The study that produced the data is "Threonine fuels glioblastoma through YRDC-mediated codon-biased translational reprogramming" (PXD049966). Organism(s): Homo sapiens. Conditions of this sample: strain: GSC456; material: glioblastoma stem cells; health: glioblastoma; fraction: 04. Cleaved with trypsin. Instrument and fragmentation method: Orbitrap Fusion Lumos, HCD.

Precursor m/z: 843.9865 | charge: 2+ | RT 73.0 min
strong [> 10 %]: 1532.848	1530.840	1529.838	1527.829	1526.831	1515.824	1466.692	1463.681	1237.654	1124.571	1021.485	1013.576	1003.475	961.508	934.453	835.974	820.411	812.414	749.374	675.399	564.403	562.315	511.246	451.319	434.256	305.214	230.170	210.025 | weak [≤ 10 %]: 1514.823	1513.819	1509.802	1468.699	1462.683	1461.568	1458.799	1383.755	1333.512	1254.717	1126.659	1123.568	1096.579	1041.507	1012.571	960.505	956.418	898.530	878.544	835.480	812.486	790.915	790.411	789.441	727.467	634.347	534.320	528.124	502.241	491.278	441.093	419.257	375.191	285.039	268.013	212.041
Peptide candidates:
1. (+304.21)-EGALNGNYLK(+304.21) (confidence 99%)
PTMs: a TMTpro tag on the N-terminus and a TMTpro tag on K10; Calculated monoisotopic mass: 1685.9598 Da; Error: -0.8 ppm; Share of listed intensity explained: 19%; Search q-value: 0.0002; Species: Homo sapiens; Residues whose order the peaks leave open: G6-N7
Identified fragments: {"451.319": "y1+", "434.256": "b1+", "562.315": "b3+", "305.214": "cleaved tag", "564.403": "y2+", "675.399": "b4+", "960.505": "b7+", "789.441": "b5+", "898.530": "y5+", "1123.568": "b8+", "1012.571": "y6+", "835.480": "parent-NH3++", "727.467": "y3+", "491.278": "b2+", "534.320": "a3+"}